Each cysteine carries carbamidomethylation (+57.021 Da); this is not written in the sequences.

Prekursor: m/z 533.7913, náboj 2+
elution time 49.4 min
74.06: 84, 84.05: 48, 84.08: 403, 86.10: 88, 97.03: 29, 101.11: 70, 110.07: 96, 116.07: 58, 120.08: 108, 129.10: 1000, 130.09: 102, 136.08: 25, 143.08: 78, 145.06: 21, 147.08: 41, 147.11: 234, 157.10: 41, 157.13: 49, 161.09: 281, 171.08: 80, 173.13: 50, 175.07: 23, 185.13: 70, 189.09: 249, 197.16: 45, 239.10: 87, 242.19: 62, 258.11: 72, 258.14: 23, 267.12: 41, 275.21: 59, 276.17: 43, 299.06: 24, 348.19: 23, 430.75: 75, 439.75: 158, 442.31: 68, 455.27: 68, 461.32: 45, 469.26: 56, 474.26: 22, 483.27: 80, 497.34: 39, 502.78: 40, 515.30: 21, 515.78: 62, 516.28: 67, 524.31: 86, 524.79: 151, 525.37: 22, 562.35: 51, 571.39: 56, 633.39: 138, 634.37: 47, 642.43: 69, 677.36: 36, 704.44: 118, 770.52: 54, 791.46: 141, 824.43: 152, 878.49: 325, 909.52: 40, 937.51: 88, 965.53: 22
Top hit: TSSSAASSLKK (0.99)
Molecular formula: C43H79N13O18 | Precursor error: +1.4 ppm | Explained intensity: 65% | Backbone bonds with an ion: 8 of 10 | Precursor neutral mass: 1065.568 Da | Order taken from the database: S7-L9
Identified fragments: a1 at 74.06, immonium K-17 at 84.08, immonium L/I at 86.10, immonium K at 101.11, y1-18 at 129.10, y1-17 at 130.09, internal AA at 143.08, internal SS-28 at 147.08, y1 at 147.11, a2 at 161.09, b2-18 at 171.08, internal SS at 175.07, b2 at 189.09, internal LK at 242.19, b3-18 at 258.11, y2 at 275.21, y9-18(2+) at 430.75, y9(2+) at 439.75, y10-18(2+) at 474.26, y10(2+) at 483.27, y5 at 562.35, y6 at 633.39, y7 at 704.44, y8 at 791.46, y9 at 878.49, y10 at 965.53

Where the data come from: In terms of species, the sample is from Homo sapiens. The method of fragmentation was HCD.